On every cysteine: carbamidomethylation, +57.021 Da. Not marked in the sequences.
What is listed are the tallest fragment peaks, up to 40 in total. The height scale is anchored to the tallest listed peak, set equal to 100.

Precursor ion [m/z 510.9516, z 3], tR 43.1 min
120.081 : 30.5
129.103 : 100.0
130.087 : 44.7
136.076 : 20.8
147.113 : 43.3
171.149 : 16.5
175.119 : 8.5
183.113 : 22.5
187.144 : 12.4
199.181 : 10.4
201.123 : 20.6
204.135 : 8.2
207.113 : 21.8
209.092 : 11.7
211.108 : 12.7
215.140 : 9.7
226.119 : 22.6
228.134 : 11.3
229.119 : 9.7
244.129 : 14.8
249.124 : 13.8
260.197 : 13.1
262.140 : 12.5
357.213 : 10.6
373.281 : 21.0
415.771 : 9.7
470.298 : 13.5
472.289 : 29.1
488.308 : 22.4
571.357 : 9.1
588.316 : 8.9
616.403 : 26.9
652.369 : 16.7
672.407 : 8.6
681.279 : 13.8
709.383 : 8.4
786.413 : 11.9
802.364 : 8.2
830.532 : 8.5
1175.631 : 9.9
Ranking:
1. LNKDN[+0.9840]DTLKDLLK	98%
Mods: deamidation on N5 | Formula: C66H115N17O24 | Precursor mass error: +1.9 ppm | Intensity explained: 51% | Bond coverage: 10 of 12 | Protein: Golgi reassembly-stacking protein 2 (GORASP2, Q9H8Y8) | Position in protein: 48-60 | Protein's organism: Homo sapiens | Observed mass: 1529.833 Da
Peak assignments: 129.103 y1-H2O, 130.087 y1-NH3, 147.113 y1, 187.144 y3(2+), 211.108 b2-NH3, 228.134 b2, 260.197 y2, 357.213 internal LKD, 373.281 y3, 415.771 y7(2+), 470.298 y4-H2O, 488.308 y4, 588.316 y10(2+), 616.403 y5, 709.383 y12(2+), 802.364 b7, 830.532 y7

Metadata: Source species: Homo sapiens. For digestion, trypsin was used. Fragmentation mode: HCD.